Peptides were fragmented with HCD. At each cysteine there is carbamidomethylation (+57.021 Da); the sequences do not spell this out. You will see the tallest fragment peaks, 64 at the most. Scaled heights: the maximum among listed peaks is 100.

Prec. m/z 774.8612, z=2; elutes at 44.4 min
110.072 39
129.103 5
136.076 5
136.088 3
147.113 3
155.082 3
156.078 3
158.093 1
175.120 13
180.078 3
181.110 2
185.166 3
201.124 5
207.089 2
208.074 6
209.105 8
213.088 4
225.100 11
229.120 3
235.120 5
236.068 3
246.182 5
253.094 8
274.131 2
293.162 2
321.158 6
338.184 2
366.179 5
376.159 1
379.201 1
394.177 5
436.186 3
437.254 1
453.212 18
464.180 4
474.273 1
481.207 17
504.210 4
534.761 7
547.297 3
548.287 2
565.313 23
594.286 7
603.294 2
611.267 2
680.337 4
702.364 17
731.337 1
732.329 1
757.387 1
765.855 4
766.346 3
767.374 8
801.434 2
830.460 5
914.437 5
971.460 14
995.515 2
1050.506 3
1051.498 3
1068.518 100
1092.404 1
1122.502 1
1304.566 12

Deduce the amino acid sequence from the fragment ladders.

Precursor m/z 774.8612, charge 2+, neutral mass 1547.708 Da.

In the y series, reading runs from the C-terminus and begins at water plus a proton (19.018):
y1 175.120: +156.102 = R
y2 338.184: +163.064 = Y
y3 437.254: +99.070 = V
y4 565.313: +128.059 = Q
y5 680.337: +115.024 = D
y6 767.374: +87.037 = S
y7 914.437: +147.063 = F
y8 971.460: +57.023 = G
y9 1068.518: +97.058 = P
What remains between the final y ion and the whole peptide (MH+)? 480.20 = a gap (residues unknown)

With a proton (1.007) as the starting point, the b ladder from the N-terminus reads:
b2 229.120: +228.113 = maybe D + L/I, or E + V, or M + P; order not shown
b4 481.207: +252.087 = maybe D + H; order not shown

That gives [gap 228.113][gap 252.087]PGFSDQVYR; these steps do not settle the rest.

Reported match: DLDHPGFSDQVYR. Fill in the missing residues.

- DL: calculated 228.111, observed 228.113
- DH: calculated 252.086, observed 252.087
Peptide mass: 1547.700 Da (calculated).

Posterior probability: 0.99
What each peak is:
m/z 110.072: imm. H
m/z 136.076: imm. Y
m/z 155.082: PG internal
m/z 158.093: y1-NH3
m/z 175.120: y1
m/z 201.124: a2
m/z 225.100: DH-CO internal
m/z 229.120: b2
m/z 235.120: HP internal
m/z 253.094: DH internal
m/z 321.158: y2-NH3
m/z 338.184: y2
m/z 366.179: LDH internal
m/z 437.254: y3
m/z 453.212: a4
m/z 481.207: b4
m/z 504.210: PGFSD internal
m/z 534.761: y9²⁺
m/z 548.287: y4-NH3
m/z 565.313: y4
m/z 594.286: y10-H2O²⁺
m/z 603.294: y10²⁺
m/z 680.337: y5
m/z 765.855: parent-H2O²⁺
m/z 766.346: parent-NH3²⁺
m/z 767.374: y6
m/z 914.437: y7
m/z 971.460: y8
m/z 1050.506: y9-H2O
m/z 1051.498: y9-NH3
m/z 1068.518: y9